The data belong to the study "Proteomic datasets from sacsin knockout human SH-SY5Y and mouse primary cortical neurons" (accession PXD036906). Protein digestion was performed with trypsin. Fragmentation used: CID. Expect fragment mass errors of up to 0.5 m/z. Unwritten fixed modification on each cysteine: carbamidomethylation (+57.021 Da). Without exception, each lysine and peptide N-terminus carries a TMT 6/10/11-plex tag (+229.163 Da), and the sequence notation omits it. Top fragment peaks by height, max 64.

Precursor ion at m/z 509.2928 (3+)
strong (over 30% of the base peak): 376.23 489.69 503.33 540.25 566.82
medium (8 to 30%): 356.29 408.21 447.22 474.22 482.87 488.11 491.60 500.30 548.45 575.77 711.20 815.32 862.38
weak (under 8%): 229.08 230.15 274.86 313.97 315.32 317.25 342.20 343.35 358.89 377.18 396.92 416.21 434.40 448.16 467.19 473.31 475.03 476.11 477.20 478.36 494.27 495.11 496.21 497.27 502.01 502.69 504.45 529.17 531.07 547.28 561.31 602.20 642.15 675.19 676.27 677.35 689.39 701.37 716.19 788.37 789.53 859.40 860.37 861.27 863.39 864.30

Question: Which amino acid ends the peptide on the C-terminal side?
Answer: That is lysine (K).

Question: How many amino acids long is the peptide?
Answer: Its length is 10 residues.

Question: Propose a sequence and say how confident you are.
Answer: {"DGSNIVYTAK": "99%"}

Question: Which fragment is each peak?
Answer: y(4)++ = 356.29, y(1)+ = 376.23, y(1)+ iso1 = 377.18, b(6)++ = 408.21, y(2)+ = 447.22, y(2)+ iso1 = 448.16, b(7)++ = 489.69, precursor-H2O+++ = 503.33, b(8)++ = 540.25, y(3)+ = 548.45, b(9)-H2O++ = 566.82, b(9)++ = 575.77, y(4)+ = 711.20, b(5)+ = 716.19, b(6)+ = 815.32

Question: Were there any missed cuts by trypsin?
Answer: None present.

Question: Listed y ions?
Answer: y1, y2, y3 and y4.